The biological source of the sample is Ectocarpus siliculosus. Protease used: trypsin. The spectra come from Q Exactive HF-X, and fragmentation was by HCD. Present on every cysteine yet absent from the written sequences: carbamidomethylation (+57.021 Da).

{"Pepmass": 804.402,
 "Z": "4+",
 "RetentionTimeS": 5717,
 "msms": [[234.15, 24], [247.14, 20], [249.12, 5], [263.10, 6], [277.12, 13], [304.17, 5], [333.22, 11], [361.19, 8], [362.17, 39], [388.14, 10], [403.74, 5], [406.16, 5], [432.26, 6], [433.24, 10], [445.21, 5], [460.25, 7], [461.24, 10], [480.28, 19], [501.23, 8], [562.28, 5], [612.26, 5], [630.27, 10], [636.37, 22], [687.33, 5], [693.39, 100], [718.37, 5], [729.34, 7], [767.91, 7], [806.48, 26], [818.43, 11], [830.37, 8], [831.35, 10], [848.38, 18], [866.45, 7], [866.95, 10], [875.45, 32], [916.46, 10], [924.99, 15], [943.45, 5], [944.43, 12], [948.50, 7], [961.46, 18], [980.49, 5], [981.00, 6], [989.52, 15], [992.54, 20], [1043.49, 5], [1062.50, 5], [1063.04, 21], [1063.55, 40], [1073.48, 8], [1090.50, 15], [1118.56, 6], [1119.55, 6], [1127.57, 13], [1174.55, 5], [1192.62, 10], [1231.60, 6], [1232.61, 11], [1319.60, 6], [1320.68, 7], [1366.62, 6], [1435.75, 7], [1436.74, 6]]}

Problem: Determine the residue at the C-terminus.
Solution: That is lysine (K).

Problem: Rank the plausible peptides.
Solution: VFDVTDGNIEFEVNTVDKEAGEIGGVFVSK
Confidence: 0.99
Alternative assignments: none

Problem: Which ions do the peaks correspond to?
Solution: 234.15 y2; 247.14 b2; 249.12 int(EF-CO); 263.10 int(FD); 277.12 int(EF); 304.17 int(GVF); 333.22 y3; 361.19 int(GGVF); 362.17 b3; 388.14 int(TDGN); 403.74 y8++; 406.16 int(EFE); 433.24 a4; 461.24 b4; 480.28 y4; 562.28 b5; 636.37 y6; 693.39 y7; 718.37 y14++; 767.91 y15++; 806.48 y8; 818.43 y16++; 830.37 b8-H2O; 831.35 b8-NH3; 848.38 b8; 866.45 y17-H2O++; 866.95 y17-NH3++; 875.45 y17++; 924.99 y18++; 943.45 b9-H2O; 944.43 b9-NH3; 961.46 b9; 981.00 y19-NH3++; 989.52 y19++; 992.54 y10; 1063.04 y20++; 1063.55 y20++ isotope; 1073.48 b10-NH3; 1090.50 b10; 1118.56 y21-H2O++; 1127.57 y21++; 1192.62 y12; 1232.61 y23-NH3++; 1366.62 b12; 1435.75 y14

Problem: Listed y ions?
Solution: y2, y3, y4, y6, y7, y8, y10, y12, y14, y15, y16, y17, y18, y19, y20 and y21.

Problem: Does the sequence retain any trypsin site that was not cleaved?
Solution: Number missed: 1, directly after K18.

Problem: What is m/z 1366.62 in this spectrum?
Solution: Peak m/z 1366.62 -> b12: the first 12 residues (VFDVTDGNIEFE), charge 1+.